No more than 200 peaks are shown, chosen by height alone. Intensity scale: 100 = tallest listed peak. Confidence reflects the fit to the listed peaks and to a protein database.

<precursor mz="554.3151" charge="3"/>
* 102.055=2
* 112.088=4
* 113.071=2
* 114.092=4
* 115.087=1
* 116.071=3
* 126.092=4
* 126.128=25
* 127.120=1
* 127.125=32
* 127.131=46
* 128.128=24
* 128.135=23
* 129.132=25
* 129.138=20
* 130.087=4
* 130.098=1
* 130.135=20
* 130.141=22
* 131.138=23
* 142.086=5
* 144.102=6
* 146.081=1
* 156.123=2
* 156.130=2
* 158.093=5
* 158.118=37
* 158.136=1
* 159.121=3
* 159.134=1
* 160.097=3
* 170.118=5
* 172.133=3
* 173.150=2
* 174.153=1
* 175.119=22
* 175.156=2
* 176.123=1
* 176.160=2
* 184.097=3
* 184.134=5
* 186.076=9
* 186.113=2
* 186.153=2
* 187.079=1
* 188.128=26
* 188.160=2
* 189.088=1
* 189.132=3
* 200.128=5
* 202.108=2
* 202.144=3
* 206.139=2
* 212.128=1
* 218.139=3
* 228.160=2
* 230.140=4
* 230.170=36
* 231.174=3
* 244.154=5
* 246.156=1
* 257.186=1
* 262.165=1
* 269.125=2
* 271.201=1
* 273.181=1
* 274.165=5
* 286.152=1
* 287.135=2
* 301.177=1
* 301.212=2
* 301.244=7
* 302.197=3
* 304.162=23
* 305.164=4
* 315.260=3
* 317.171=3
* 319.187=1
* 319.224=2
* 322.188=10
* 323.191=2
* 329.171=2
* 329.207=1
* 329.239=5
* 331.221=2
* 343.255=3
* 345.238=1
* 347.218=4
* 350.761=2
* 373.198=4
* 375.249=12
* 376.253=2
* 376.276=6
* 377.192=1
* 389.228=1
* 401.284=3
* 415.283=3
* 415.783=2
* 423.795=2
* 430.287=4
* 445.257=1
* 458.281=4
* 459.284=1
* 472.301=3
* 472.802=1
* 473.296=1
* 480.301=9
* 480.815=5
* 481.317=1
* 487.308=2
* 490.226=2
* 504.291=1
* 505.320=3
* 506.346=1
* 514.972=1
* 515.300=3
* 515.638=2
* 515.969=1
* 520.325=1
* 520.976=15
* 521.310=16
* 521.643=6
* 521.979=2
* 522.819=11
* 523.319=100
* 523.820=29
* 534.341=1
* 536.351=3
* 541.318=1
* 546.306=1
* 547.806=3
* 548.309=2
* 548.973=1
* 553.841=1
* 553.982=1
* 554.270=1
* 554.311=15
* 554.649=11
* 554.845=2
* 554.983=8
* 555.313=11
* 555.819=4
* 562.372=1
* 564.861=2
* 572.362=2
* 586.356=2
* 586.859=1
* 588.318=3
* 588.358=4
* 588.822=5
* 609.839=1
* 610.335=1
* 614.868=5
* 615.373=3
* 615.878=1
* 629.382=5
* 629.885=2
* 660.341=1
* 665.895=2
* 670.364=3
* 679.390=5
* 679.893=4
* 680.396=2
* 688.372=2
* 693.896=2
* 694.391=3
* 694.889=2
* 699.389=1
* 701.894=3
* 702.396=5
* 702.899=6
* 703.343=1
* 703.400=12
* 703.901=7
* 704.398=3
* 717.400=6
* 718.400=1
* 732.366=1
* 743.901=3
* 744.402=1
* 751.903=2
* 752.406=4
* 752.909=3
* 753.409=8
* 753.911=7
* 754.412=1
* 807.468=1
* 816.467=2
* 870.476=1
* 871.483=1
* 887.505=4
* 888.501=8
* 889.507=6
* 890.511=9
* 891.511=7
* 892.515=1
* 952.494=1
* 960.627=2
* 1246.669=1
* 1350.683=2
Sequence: [TMT6plex]-IK[TMT6plex]ENK[Succinyl]GEER (low)
Observed mass: 1659.923 Da
Fragment ions: y1 175.12, y2 304.16, y4 490.23, b1 343.26, b2 2+ 350.76, b3 2+ 415.28, b4 2+ 472.30, b5 2+ 586.36, b6 2+ 614.87, b7 2+ 679.39, y1-NH3 158.09, y2-H2O 286.15, y2-NH3 287.14, a1 315.26, prec 3+ 554.31, immonium E 102.06, immonium R-NH3 112.09, intact tag 230.17, reporter 126.13, reporter 127.12, reporter 127.13, reporter 127.13, reporter 128.13, reporter 128.14, reporter 129.13, reporter 129.14, reporter 130.14, reporter 130.14, reporter 131.14, y1 isotope 176.12, intact tag isotope 231.17, y2 isotope 305.16, b3 2+ isotope 415.78, b4 2+ isotope 472.80, prec 3+ isotope 554.65, prec 3+ 2nd isotope 554.98, prec 3+ 3rd isotope 555.31, b5 2+ isotope 586.86, b6 2+ isotope 615.37, b6 2+ 2nd isotope 615.88, b7 2+ isotope 679.89, b7 2+ 2nd isotope 680.40

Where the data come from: The sample under study is from Mus musculus. Protease used: trypsin. The spectra come from Q Exactive, and fragmentation was by HCD.